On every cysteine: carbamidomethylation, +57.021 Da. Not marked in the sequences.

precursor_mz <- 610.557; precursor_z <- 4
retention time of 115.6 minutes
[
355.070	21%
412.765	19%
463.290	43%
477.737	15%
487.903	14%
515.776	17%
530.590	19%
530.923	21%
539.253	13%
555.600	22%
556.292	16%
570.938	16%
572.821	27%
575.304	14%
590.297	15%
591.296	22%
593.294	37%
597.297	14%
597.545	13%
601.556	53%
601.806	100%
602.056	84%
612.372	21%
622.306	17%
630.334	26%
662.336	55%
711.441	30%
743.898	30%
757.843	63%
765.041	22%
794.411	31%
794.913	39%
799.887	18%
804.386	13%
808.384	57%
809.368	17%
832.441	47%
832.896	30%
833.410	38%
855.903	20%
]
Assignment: RDMTLIHGYFGSTQGLSDELAK - possible
Annotation:
662.34 → y6
832.44 → y8
593.29 → b16 3+
832.90 → b15 2+
555.60 → b15 3+
765.04 → b21 3+
622.31 → b17 3+
575.30 → y5
804.39 → b14 2+

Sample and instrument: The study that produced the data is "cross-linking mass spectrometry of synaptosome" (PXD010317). This sample is of Mus musculus origin. The sample: run type: fraction series; strain: C57BL/6; material: hippocampus; extract: synaptosome fraction; treatment: DSSO cross-linking; fraction: SCX fraction 19. Protein cleavage by trypsin. Setup: LTQ Orbitrap Elite, CID.